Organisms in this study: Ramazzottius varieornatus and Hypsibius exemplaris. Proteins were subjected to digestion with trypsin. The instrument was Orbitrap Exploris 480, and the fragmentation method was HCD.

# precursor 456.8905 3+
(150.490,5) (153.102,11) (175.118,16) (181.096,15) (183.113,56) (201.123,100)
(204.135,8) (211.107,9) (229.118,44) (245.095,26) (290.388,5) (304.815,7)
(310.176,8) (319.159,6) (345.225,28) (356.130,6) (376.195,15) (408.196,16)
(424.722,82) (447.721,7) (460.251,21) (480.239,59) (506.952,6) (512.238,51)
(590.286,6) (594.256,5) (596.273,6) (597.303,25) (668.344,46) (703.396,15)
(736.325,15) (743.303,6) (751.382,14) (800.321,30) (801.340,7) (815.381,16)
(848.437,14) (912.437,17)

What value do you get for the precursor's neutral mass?
Result 1367.650 Da; calc: (m/z − 1.00728) × 3.

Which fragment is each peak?
175.118 = y1 | 345.225 = y3 | 460.251 = y4 | 597.303 = y5 | 668.344 = y6 | 815.381 = y7 | 408.196 = y7 2+ | 912.437 = y8 | 229.118 = b2 | 751.382 = y7-CH4SO | 376.195 = y7-CH4SO 2+ | 848.437 = y8-CH4SO | 447.721 = y8-H2O 2+ | 512.238 = y9-H2O 2+ | 211.107 = b2-H2O | 310.176 = b3-H2O | 201.123 = a2 | 245.095 = internal-PM[Oxidation]

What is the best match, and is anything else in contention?
EVVEPM[Oxidation]AHDGLR
Conf.: very high, 99%
Alternative assignments: n/a